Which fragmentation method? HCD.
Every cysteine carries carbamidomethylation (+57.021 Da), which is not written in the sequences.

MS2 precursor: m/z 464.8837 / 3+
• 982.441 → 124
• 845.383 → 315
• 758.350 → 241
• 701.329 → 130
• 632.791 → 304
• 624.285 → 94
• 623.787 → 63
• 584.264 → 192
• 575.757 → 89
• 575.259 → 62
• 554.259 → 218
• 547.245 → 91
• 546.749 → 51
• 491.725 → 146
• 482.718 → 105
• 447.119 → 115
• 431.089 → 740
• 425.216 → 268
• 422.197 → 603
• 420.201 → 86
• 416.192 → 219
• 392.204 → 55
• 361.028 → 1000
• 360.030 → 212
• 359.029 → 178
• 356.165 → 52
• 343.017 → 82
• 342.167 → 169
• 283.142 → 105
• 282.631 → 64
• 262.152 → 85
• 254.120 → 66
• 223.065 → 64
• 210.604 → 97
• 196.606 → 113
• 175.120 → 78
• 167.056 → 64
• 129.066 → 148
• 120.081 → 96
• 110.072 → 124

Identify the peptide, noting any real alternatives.
GAPGQHSGFEYSR (0.99)

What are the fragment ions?
110.072 imm. H; 120.081 imm. F; 129.066 b2; 175.120 y1; 262.152 y2; 283.142 b4; 420.201 internal PGQH; 422.197 y11^3; 425.216 y3; 482.718 y8-H2O^2; 491.725 y8^2; 546.749 y9-H2O^2; 547.245 y9-NH3^2; 554.259 y4; 575.259 y10-H2O^2; 575.757 y10-NH3^2; 584.264 y10^2; 623.787 y11-H2O^2; 624.285 y11-H2O^2 13C; 632.791 y11^2; 701.329 y5; 758.350 y6; 845.383 y7; 982.441 y8